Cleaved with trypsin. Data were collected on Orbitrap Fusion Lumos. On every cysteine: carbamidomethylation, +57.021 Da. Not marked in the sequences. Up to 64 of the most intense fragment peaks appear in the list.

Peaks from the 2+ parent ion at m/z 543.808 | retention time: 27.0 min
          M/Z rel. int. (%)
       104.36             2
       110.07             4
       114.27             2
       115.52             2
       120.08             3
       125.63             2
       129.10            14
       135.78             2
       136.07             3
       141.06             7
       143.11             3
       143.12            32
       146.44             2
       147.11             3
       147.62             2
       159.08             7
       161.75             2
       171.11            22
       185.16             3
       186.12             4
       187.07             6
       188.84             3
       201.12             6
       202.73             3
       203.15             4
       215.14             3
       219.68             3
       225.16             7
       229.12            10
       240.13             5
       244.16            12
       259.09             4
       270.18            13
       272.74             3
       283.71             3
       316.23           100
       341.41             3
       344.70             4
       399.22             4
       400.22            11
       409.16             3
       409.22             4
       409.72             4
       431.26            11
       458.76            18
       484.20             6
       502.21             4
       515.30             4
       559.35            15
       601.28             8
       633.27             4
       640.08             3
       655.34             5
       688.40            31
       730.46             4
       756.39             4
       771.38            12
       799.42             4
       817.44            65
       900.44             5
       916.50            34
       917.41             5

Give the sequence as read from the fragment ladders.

A neutral mass of 1085.601 Da follows from the precursor at m/z 543.808 with charge 2+.

Take water plus a proton (19.018) as the start and read the y series from the C-terminus:
y? 203.15: +184.13 = tentatively A + L/I, order unknown
y? 316.23: +113.08 = L/I
y? 431.26: +115.03 = D
y? 559.35: +128.09 = K
y? 688.40: +129.05 = E
y? 817.44: +129.04 = E
y? 916.50: +99.06 = V
Intact peptide (MH+) less the final y ion: 170.11 = tentatively A + V, or G + L/I, order unknown

b series | from N-terminus | start H+ (1.007):
b2 171.11: +170.10 = tentatively A + V, or G + L/I, order unknown
b3 270.18: +99.07 = V
b4 399.22: +129.04 = E
b? 771.38: +372.16 = possibly W + W
Beyond the last b ion, up to the whole peptide (MH+, less water): 297.22 = a gap, not read here

Reading, N- to C-terminus: [170.10 Da]VEEKDL[184.13 Da] (unresolved stretches are given as masses). L stands for leucine or isoleucine, which have the same mass.

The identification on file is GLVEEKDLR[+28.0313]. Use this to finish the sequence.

170.10 Da is GL, whose residues add up to 170.106.
184.13 Da is R[+28.0313], whose residues add up to 184.132.
Peptide mass: 1085.608 Da (calculated).

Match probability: 0.90
Peaks accounted for: 143.12 -> a2 | 171.11 -> b2 | 186.12 -> y1-NH3 | 201.12 -> int(VE-CO) | 203.15 -> y1 | 229.12 -> int(VE) | 259.09 -> int(EE) | 270.18 -> b3 | 316.23 -> y2 | 344.70 -> y5 2+ | 399.22 -> b4 | 400.22 -> y6-H2O 2+ | 409.22 -> y6 2+ | 409.72 -> y6 2+ M+1 | 431.26 -> y3 | 458.76 -> y7 2+ | 502.21 -> int(EEKD) | 515.30 -> y8 2+ | 559.35 -> y4 | 688.40 -> y5 | 771.38 -> b7 | 799.42 -> y6-H2O | 817.44 -> y6 | 916.50 -> y7